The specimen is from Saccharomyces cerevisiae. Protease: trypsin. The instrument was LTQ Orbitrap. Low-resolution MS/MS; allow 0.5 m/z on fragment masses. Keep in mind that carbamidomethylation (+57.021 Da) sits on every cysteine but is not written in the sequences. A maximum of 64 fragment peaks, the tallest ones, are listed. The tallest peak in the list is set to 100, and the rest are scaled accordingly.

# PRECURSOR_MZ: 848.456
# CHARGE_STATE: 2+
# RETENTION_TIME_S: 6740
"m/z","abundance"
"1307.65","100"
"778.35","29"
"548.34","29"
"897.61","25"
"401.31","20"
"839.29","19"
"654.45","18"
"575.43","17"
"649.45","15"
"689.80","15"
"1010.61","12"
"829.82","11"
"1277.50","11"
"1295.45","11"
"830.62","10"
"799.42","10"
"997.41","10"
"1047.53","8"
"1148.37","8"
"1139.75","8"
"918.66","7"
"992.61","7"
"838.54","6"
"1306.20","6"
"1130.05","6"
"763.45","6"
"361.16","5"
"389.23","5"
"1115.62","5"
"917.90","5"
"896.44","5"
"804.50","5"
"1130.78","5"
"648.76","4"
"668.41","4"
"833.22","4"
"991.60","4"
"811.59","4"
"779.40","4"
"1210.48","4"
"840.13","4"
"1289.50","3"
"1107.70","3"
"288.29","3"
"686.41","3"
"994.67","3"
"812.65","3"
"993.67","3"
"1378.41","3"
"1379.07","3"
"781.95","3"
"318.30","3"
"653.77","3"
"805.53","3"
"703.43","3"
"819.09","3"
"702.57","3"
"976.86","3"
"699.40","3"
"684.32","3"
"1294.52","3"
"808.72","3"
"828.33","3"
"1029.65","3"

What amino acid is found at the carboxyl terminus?
Arginine, symbol R.

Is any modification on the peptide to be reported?
Yes, namely a heavy SILAC label on R15.

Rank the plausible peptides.
IGFAPAEILETFPER[Label:13C(6)] 99%

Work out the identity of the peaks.
897.61 = y(7), 1010.61 = y(8), 1139.75 = y(9), 1307.65 = y(11), 654.45 = y(11)²⁺, 689.80 = y(12)²⁺, 763.45 = y(13)²⁺, 318.30 = b(3), 686.41 = b(7), 799.42 = b(8), 992.61 = y(8)-H2O, 668.41 = b(7)-H2O, 361.16 = a(4), 839.29 = p-H2O²⁺

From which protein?
Bud site selection protein 14 (BUD14, P27637), residues 307 to 321.

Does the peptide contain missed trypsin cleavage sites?
Count: 0.

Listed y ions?
y7, y8, y9, y11, y12 and y13.